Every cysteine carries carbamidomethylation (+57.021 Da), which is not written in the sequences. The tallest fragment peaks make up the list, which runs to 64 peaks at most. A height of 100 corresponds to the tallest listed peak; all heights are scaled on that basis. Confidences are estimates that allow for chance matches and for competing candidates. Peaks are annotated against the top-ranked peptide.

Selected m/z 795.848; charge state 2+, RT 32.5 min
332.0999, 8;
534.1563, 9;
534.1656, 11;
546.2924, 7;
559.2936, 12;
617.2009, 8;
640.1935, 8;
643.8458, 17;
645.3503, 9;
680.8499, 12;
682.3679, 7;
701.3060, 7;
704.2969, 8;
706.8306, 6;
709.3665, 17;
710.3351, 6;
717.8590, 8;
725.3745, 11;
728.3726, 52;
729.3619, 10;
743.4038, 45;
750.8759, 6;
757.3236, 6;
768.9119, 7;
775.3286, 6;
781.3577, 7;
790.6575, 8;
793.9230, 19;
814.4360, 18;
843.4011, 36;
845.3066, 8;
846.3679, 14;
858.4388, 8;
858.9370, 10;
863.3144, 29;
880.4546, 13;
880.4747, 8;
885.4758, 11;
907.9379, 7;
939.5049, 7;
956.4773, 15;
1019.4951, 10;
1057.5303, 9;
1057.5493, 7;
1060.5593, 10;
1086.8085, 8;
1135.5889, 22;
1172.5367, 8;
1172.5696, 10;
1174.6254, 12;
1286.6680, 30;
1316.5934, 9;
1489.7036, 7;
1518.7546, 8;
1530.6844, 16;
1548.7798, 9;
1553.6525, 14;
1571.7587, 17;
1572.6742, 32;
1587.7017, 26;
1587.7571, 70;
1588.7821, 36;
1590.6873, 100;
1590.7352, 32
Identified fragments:
y6 728.3726
y7 843.4011
y8 956.4773
y9 1057.5303
y10 1172.5696
y12 1316.5934
b3 332.0999
b5 534.1656
b8 863.3144
y13-H2O 2+ 706.8306
b6-H2O 617.2009
b8-H2O 845.3066
prec 1590.6873
Best match: CNGSDTIN[Deamidated]PWSNPK (confidence 99%)
Modifications: deamidation on N8
Calculated mass: 1589.6780 Da
Intensity explained: 29%
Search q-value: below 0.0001
Neutral mass: 1589.681 Da

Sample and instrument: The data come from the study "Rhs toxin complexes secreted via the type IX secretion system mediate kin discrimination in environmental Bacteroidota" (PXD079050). The sample derives from Chryseobacterium nematophagum. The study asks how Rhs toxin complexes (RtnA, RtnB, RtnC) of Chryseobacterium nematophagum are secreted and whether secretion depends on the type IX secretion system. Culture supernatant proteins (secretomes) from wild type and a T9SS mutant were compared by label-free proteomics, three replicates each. Sample conditions: material: culture supernatant (secreted proteins); genotype: wild type; time: overnight culture; extract: TCA precipitation. The protein sample was treated with trypsin for digestion. Spectrometer: timsTOF HT.